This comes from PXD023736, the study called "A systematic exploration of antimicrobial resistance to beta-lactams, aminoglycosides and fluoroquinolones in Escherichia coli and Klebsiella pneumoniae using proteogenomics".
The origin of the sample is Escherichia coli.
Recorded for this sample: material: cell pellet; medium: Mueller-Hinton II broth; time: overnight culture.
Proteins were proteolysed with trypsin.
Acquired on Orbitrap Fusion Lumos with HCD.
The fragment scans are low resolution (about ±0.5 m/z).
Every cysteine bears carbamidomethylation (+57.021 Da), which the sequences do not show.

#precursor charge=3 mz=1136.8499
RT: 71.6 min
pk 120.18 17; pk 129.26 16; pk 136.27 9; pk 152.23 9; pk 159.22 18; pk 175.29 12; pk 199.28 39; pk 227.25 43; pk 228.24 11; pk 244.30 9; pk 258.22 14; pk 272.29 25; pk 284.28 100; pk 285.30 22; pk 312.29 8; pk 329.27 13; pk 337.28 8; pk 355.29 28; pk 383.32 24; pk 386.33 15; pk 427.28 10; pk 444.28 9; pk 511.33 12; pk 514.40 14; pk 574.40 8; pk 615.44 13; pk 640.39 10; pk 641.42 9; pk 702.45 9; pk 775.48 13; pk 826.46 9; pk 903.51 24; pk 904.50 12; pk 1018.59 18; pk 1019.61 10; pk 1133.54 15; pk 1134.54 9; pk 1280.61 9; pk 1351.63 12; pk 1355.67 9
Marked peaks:
* 175.29 = y1
* 272.29 = y2
* 386.33 = y3
* 514.40 = y5
* 615.44 = y6
* 775.48 = y7
* 903.51 = y8
* 1018.59 = y9
* 1133.54 = y10
* 1280.61 = y11
* 1351.63 = y12
* 227.25 = b2
* 284.28 = b3
* 383.32 = b4
* 511.33 = b5
* 640.39 = b6
* 826.46 = b8
* 199.28 = a2
* 355.29 = a4
* 120.18 = immonium F
* 904.50 = y8 isotope
* 1019.61 = y9 isotope
* 1134.54 = y10 isotope
Candidate peptides:
1. [+26.0157]-EAGVQEADFLANVDKLSEDAFDDQCTGANPR - fairly confident, 90%
Calculated mass: 3407.5212 Da
Error: +2.0 ppm
Matched intensity: 72%
Cleavages seen: 17 of 30
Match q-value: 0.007
Source protein: Bifunctional aldehyde-alcohol dehydrogenase AdhE (adhE, P0A9Q8)
Residues: 817-847
Stretches of unproven order: E1-A2, A7-D8, F9-D19, G27-A28